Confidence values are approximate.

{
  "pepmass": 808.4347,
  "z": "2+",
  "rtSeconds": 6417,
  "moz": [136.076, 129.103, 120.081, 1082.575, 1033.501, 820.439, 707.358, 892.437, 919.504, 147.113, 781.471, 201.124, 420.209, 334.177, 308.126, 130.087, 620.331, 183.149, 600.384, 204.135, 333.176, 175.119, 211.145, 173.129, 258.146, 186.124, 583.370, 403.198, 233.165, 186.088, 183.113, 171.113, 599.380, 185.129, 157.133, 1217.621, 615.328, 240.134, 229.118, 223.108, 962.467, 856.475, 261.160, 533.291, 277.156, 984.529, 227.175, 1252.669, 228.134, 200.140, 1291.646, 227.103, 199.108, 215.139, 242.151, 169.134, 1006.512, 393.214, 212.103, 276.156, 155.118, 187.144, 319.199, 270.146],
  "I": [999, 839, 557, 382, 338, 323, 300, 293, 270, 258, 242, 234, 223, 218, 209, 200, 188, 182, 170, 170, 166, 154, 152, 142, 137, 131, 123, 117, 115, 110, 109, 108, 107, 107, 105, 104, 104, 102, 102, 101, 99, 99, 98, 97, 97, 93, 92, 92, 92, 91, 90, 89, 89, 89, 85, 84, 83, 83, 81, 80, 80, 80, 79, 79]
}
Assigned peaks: 147.113 (y1+ +K), 204.135 (y2+ +G), 333.176 (y3+ +E), 420.209 (y4+ +S), 533.291 (y5+ +I), 620.331 (y6+ +S), 707.358 (y7+ +S), 820.439 (y8+ +I), 919.504 (y9+ +V), 1082.575 (y10+ +Y), 1252.669 (y12+ +GL), 201.124 (b2+ +LS), 129.103 (y1-H2O+), 130.087 (y1-NH3+), 186.124 (y2-H2O+), 183.113 (b2-H2O+), 403.198 (b4-H2O+), 173.129 (a2+), 308.126 (internal SYG), 334.177 (internal YGL), 136.076 (immonium Y)
Interpretation: LSYGLYVISSISEGK
Estimated probability: 99%
Modifications: none
Elemental formula: C74H118N16O24
Calculated mass: 1614.8505 Da
Precursor error: +2.7 ppm
Explained intensity: 51%
Backbone bonds with an ion: 12 of 14
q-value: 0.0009

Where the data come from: Sample conditions: organism: Clostridium kluyveri-dominated enrichment culture; material: cell pellet; medium: mineral medium. Digested with trypsin. The fragmentation method was HCD, and the measurements were made on Q Exactive.